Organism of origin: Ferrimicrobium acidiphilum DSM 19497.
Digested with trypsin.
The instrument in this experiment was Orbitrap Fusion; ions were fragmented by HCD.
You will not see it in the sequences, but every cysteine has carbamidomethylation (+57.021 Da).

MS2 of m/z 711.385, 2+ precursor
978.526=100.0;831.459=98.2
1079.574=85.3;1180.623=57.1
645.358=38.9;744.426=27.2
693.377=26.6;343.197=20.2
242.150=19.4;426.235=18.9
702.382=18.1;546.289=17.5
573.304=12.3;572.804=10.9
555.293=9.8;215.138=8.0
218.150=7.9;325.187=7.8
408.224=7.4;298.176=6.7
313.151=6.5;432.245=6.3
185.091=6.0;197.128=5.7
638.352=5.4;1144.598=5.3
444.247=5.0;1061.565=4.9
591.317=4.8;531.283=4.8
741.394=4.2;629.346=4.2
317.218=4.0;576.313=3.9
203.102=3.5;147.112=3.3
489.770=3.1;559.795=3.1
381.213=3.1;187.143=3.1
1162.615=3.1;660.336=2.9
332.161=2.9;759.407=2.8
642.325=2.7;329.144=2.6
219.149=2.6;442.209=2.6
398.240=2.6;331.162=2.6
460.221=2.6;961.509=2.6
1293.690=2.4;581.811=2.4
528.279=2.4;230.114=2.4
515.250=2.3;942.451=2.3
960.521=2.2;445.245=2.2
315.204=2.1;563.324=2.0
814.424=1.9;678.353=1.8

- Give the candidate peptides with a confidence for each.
  GALTTFSVVNDVAK
Confidence in the match: near certain, 99%
Alternatives: none in contention

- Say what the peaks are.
  147.11: y1
218.15: y2
317.22: y3
432.25: y4
546.29: y5
645.36: y6
744.43: y7
831.46: y8
978.53: y9
489.77: y9^2
1079.57: y10
1180.62: y11
242.15: b3
343.20: b4
444.25: b5
591.32: b6
678.35: b7
528.28: y5-H2O
814.42: y8-NH3
960.52: y9-H2O
961.51: y9-NH3
1061.57: y10-H2O
531.28: y10-H2O^2
1162.62: y11-H2O
581.81: y11-H2O^2
638.35: y12-H2O^2
325.19: b4-H2O
426.24: b5-H2O
573.30: b6-H2O
660.34: b7-H2O
759.41: b8-H2O
315.20: a4
702.38: precursor-H2O^2
185.09: int(TT-H2O)
187.14: int(LT-CO)
197.13: int(LT-H2O)
203.10: int(TT)
215.14: int(LT)
329.14: int(VND)